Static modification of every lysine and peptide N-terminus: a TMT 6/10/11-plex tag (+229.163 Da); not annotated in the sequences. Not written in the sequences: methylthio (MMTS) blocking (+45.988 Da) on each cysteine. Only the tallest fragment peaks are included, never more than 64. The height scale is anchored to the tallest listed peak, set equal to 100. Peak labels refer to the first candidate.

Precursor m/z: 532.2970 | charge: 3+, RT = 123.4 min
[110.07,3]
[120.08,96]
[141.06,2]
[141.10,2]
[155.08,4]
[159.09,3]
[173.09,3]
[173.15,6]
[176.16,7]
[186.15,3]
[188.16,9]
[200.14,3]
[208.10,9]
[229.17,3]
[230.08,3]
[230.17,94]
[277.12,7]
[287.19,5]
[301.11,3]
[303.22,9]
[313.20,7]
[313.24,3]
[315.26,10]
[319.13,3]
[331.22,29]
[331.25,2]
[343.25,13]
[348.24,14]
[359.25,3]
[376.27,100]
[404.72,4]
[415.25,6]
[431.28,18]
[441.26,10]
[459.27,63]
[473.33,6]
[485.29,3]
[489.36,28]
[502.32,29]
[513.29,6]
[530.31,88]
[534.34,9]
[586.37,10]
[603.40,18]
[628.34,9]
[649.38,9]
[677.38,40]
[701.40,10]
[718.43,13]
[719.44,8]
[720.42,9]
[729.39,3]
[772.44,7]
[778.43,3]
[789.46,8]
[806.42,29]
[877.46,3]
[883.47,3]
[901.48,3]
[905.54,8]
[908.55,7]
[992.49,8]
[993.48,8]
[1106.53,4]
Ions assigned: 376.27 = y1, 489.36 = y2, 603.40 = y3, 718.43 = y4, 789.46 = y5, 331.22 = b1, 459.27 = b2, 530.31 = b3, 677.38 = b4, 806.42 = b5, 877.46 = b6, 992.49 = b7, 1106.53 = b8, 359.25 = y1-NH3, 586.37 = y3-NH3, 701.40 = y4-NH3, 772.44 = y5-NH3, 901.48 = y6-NH3, 441.26 = b2-H2O, 513.29 = b3-NH3, 303.22 = a1, 431.28 = a2, 502.32 = a3, 649.38 = a4, 778.43 = a5, 230.08 = int. DN, 277.12 = int. FE, 301.11 = int. ADN, 120.08 = Imm-F, 230.17 = intact tag, 993.48 = b7 isotope
Best match: TQAFEADNLK
Conf.: 0.99
Calculated monoisotopic mass: 1593.8768 Da | Error: -4.8 ppm | Backbone bonds with an ion: 9 of 9 | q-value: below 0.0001

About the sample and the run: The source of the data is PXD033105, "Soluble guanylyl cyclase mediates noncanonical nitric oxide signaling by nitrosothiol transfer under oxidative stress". Organisms in this study: Mus musculus and Rattus norvegicus. The digesting enzyme was trypsin. What were the spectra measured on? Q Exactive HF.